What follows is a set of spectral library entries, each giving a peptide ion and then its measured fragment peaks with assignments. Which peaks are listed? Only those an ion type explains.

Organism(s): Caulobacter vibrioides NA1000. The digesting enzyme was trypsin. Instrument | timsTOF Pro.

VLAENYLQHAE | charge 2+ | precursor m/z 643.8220
284.195|13.6 b3
315.129|5.6 int(AEN)
356.154|42.1 y3
379.206|4.6 int(LQH)
391.196|4.4 int(NYL)
413.236|8.0 b4
466.202|17.7 y4-H2O
467.184|8.8 y4-NH3
478.191|9.9 int(AENY)
484.216|20.3 y4
527.281|9.7 b5
534.779|4.5 b9++
597.298|72.0 y5
690.340|6.8 b6
760.358|27.6 y6
786.408|8.0 b7-NH3
856.390|25.3 y7-H2O
874.403|40.6 y7
1003.450|47.0 y8
1056.467|12.4 y9-H2O
1074.485|100.0 y9
1187.563|10.7 y10
Confidence in the match: 99%

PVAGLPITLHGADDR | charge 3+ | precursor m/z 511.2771
268.166|19.1 b3
290.145|9.6 y2
325.187|26.0 b4
335.647|6.0 y6++
339.203|6.5 int(AGLP)
392.196|5.4 y7++
410.274|7.0 a5
438.272|4.3 b5
442.715|6.0 y8++
499.259|12.6 y9++
533.233|46.4 y5
632.837|6.0 y12++
670.286|12.3 y6
783.375|30.1 y7
884.424|16.0 y8
1094.553|100.0 y10
Confidence in the match: 99%